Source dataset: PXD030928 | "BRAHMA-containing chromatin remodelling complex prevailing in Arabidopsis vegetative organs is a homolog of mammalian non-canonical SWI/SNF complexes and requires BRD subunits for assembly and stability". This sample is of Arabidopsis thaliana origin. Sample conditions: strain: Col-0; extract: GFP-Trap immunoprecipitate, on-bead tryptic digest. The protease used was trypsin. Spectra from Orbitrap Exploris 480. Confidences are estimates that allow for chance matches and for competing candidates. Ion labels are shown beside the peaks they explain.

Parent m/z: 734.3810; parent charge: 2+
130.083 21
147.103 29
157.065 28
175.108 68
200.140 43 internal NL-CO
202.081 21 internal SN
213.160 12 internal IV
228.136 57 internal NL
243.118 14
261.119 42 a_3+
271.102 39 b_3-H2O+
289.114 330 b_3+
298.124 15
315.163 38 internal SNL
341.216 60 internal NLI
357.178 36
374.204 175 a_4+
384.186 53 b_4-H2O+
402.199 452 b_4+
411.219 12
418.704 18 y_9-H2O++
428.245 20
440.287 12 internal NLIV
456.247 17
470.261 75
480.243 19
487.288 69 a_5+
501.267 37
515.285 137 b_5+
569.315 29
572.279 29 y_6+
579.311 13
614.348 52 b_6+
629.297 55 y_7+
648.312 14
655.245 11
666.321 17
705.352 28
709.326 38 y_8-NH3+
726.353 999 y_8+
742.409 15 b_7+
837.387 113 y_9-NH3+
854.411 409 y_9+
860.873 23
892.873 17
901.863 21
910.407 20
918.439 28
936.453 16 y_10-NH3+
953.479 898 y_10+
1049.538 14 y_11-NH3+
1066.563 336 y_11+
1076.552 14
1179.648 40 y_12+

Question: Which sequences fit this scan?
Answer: SSNLIVQPGGPGGER
Certainty: 99%

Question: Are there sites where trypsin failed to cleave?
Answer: Missed sites: 0.

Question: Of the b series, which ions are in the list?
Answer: b3, b4, b5, b6 and b7.